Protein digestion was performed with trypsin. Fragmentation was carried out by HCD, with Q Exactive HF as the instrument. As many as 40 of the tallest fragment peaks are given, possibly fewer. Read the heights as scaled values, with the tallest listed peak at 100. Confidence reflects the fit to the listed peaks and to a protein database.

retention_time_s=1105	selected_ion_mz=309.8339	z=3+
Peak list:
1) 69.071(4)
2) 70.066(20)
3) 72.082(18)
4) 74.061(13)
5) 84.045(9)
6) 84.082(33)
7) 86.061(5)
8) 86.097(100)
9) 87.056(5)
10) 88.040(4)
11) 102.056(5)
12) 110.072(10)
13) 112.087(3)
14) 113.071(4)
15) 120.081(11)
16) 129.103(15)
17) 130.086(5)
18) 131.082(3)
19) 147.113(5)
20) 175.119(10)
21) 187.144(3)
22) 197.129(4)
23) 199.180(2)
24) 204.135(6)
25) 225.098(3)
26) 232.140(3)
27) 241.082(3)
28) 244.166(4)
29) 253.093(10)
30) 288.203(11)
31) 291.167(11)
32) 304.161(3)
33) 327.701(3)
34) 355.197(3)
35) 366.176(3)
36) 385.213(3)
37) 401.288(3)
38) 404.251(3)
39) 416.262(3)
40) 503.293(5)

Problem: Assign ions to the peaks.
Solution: y1^2+ at 74.061 | K-17 immonium at 84.082 | L/I immonium at 86.097 | D immonium at 88.040 | H immonium at 110.072 | y1-18 at 129.103 | y1-17 at 130.086 | a2 at 131.082 | y1 at 147.113 | y2 at 204.135 | int(DH-28) at 225.098 | int(DH) at 253.093 | y3 at 291.167 | precursor-17^3+ at 304.161 | y6^2+ at 327.701 | int(DHL) at 366.176 | y7^2+ at 385.213 | y4 at 404.251

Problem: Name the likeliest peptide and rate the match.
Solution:
  GTDHLLSGK (prob. 99%)

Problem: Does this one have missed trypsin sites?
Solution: Missed sites: 0.

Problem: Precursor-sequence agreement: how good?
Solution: That is an error of -2.4 ppm, since the calculated m/z is 309.8347.

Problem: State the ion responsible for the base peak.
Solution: The peak at m/z 86.097 is assigned to L/I immonium, which represents the immonium ion of leucine or isoleucine.

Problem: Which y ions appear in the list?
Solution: y1, y2, y3, y4, y6 and y7.